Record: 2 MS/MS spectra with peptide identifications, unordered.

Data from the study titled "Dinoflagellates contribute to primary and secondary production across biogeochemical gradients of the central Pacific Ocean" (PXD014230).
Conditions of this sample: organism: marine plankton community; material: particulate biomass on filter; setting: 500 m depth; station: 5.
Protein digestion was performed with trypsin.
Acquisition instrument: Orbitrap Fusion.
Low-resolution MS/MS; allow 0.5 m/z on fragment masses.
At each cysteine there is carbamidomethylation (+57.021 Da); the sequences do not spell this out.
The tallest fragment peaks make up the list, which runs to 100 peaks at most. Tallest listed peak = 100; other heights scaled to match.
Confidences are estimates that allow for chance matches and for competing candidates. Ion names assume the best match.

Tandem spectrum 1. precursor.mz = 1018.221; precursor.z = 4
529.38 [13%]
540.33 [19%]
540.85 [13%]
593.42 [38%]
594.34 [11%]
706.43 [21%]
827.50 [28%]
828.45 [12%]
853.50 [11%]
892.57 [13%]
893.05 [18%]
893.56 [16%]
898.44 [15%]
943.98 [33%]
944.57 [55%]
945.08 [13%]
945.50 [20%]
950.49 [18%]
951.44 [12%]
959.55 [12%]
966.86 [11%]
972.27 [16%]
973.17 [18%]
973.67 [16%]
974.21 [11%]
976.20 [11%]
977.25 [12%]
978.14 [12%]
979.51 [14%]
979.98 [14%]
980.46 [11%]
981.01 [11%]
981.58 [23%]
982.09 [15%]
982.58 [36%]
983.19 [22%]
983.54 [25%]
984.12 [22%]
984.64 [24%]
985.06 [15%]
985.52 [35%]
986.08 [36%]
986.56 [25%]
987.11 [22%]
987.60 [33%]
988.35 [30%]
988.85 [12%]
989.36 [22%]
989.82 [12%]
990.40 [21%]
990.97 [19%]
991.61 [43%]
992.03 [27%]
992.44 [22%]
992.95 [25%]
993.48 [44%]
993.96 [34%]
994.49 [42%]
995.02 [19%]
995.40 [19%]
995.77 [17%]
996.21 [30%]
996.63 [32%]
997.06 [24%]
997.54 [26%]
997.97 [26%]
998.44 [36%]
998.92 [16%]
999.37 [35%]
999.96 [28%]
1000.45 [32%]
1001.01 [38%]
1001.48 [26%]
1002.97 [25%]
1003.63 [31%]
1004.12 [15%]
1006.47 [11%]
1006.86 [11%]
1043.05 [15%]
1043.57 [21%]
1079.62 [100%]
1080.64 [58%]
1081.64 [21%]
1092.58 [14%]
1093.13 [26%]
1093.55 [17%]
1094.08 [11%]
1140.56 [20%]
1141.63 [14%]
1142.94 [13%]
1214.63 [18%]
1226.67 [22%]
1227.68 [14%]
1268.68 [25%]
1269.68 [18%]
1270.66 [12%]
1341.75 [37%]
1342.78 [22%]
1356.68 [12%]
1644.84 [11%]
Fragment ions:
mz,ion
593.42,y5
706.43,y6
853.50,y7
982.58,y8
1079.62,y9
540.33,y9++
1226.67,y10
1341.75,y11
892.57,y16++
985.52,y18++
1043.05,y19++
1092.58,y20++
827.50,b8
898.44,b9
1140.56,b11
1268.68,b12
993.48,b18++
594.34,y5 isotope
828.45,b8 isotope
1080.64,y9 isotope
1141.63,b11 isotope
1227.68,y10 isotope
1269.68,b12 isotope
1342.78,y11 isotope
Candidates, best first:
* SLGQNPTEAELQDM(ox)INEVDADGNGTIDFPEFLSLM(ox)AR 0.90
Chemical formula: C172H269N45O65S2 | Residues the ladder does not order: S1-E8, E10-L11, D13-E17, A20-D21, G22-I26, S33-R37

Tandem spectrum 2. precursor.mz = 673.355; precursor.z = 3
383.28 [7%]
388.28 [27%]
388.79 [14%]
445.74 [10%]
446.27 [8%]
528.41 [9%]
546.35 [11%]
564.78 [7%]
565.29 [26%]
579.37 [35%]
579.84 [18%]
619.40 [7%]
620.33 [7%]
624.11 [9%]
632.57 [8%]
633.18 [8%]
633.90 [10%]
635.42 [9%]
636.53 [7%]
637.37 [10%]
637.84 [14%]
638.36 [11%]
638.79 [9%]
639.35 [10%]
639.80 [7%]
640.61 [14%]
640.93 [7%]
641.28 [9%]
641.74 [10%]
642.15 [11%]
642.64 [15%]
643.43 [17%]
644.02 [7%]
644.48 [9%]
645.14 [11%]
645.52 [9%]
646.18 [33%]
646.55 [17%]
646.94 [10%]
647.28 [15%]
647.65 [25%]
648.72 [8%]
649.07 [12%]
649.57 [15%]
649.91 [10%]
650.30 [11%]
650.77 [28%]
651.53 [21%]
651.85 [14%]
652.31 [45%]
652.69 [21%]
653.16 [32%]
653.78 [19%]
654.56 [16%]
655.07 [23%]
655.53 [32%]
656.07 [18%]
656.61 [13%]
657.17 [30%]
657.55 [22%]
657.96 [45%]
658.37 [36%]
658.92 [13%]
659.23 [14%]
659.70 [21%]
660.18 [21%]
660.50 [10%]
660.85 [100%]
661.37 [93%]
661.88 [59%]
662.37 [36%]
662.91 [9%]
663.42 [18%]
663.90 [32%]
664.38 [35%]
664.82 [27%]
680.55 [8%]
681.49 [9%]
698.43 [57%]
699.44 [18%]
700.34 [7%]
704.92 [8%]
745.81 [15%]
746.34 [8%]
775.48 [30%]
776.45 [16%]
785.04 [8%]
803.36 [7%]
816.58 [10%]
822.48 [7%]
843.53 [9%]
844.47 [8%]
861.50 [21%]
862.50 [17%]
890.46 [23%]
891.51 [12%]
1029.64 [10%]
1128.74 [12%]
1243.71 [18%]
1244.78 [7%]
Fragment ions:
mz,ion
565.29,y5
775.48,y7
890.46,y8
579.37,y11++
660.85,y12++
745.81,y14++
528.41,b5
698.43,b7
861.50,b8
1029.64,b10
1128.74,b11
564.78,b11++
1243.71,b12
785.04,b15++
843.53,b8-H2O
699.44,b7 isotope
776.45,y7 isotope
891.51,y8 isotope
1244.78,b12 isotope
Candidates, best first:
* ALTELGIYPAVDPLDSTSR 0.90
Chemical formula: C89H144N22O31 | Residues the ladder does not order: A1-L5, G6-I7, P9-A10, P13-L14, S16-R19